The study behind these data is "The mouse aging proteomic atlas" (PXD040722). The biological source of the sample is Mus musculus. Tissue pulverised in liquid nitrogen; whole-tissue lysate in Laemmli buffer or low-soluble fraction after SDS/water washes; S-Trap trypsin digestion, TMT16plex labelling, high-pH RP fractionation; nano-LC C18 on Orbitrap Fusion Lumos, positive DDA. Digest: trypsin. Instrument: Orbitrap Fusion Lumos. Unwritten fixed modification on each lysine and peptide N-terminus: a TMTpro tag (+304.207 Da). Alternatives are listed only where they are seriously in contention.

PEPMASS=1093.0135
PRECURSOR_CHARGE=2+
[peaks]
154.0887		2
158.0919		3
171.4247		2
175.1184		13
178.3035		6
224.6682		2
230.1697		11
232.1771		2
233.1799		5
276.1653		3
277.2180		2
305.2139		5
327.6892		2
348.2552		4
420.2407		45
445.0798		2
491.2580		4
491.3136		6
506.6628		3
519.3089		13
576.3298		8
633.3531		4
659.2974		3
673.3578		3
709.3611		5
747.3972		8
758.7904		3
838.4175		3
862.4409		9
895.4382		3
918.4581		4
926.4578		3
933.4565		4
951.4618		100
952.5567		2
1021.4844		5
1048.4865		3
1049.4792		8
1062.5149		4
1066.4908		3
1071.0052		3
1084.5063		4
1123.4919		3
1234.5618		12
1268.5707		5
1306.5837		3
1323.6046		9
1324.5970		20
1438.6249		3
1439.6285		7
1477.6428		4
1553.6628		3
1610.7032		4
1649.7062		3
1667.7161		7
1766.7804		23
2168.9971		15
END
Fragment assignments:
| m/z | ion |
|---|---|
| 175.1184 | y1 +R |
| 276.1653 | y2 +T |
| 491.2580 | y4 +SQ |
| 709.3611 | y6 +AF |
| 951.4618 | y10 |
| 1066.4908 | y11 +N(+0.98) |
| 1324.5970 | y15 |
| 1438.6249 | y16 +N |
| 420.2407 | b1 +D |
| 519.3089 | b2 +V |
| 576.3298 | b3 +G |
| 633.3531 | b4 +G |
| 747.3972 | b5 +N |
| 918.4581 | b7 +NG |
| 1062.5149 | b9 +GS |
| 1234.5618 | b11 +GN(+0.98) |
| 158.0919 | y1-NH3 |
| 933.4565 | y10-H2O |
| 1048.4865 | y11-H2O |
| 1306.5837 | y15-H2O |
| 491.3136 | a2 |
| 1084.5063 | prec-NH3^2 |
| 305.2139 | whole tag |
Likeliest peptide: DVGGNNGGSGN(+0.98)GGGAAFSQTR
Chance of being right: 99%
Modified residues: deamidation on N11; Molecular formula: C81[13C]7H138N28[15N]2O35; Calculated mass: 2184.0116 Da; Mass error: +0.4 ppm; Protein match: Transcription factor Sp1 (Sp1, O89090); Organism: Mus musculus; Residues the ladder does not order: G8-S9, G12-A15, A16-F17, S18-Q19